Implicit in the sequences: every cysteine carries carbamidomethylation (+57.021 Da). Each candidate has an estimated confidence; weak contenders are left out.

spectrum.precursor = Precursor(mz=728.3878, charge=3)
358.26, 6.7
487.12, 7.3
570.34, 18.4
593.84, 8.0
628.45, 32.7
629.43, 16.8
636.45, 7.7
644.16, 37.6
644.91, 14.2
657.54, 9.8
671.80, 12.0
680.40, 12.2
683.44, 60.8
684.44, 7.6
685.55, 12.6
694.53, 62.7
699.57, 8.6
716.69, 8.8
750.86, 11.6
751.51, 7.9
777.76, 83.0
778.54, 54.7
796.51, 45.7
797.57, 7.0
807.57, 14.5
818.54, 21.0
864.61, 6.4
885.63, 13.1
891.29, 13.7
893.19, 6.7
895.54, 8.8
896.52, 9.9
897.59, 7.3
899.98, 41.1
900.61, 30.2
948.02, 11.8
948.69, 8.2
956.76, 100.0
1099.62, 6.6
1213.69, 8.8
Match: DGVIYTHPINNYILNGITR[Label:13C(6)15N(4)], 99%
Modifications: a heavy SILAC label on R19
Theoretical neutral mass: 2182.1410 Da
Explained intensity: 49%
Bonds covered: 9 of 18
Protein match: D-alanine aminotransferase (dat, P63511)
Location: 189-207
Species: Staphylococcus aureus
Observed mass: 2182.142 Da
Residues whose order the peaks leave open: D1-V3, T6-H7, P8-Y12, I17-R19
Fragment ions:
358.26, 6.7 "unassigned"
487.12, 7.3 "unassigned"
570.34, 18.4 "y5+"
593.84, 8.0 "unassigned"
628.45, 32.7 "unassigned"
629.43, 16.8 "unassigned"
636.45, 7.7 "unassigned"
644.16, 37.6 "unassigned"
644.91, 14.2 "unassigned"
657.54, 9.8 "unassigned"
671.80, 12.0 "unassigned"
680.40, 12.2 "unassigned"
683.44, 60.8 "y6+"
684.44, 7.6 "y6+ iso1"
685.55, 12.6 "b12-H2O++"
694.53, 62.7 "b12++"
699.57, 8.6 "y12++"
716.69, 8.8 "unassigned"
750.86, 11.6 "b13++"
751.51, 7.9 "unassigned"
777.76, 83.0 "unassigned"
778.54, 54.7 "unassigned"
796.51, 45.7 "y7+"
797.57, 7.0 "y7+ iso1"
807.57, 14.5 "b14++"
818.54, 21.0 "y14++"
864.61, 6.4 "b15++"
885.63, 13.1 "unassigned"
891.29, 13.7 "unassigned"
893.19, 6.7 "b16++"
895.54, 8.8 "unassigned"
896.52, 9.9 "unassigned"
897.59, 7.3 "unassigned"
899.98, 41.1 "y15++"
900.61, 30.2 "unassigned"
948.02, 11.8 "unassigned"
948.69, 8.2 "unassigned"
956.76, 100.0 "y16++"
1099.62, 6.6 "unassigned"
1213.69, 8.8 "unassigned"

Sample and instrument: This sample is of Staphylococcus aureus subsp. aureus str. Newman origin. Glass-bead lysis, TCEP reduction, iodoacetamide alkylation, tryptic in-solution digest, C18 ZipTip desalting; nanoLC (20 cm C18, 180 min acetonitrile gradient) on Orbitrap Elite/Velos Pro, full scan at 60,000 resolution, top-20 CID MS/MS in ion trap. The protein sample was treated with trypsin for digestion. MS/MS fragmentation: CID. Fragments were measured at unit resolution, so match them within 0.5 m/z.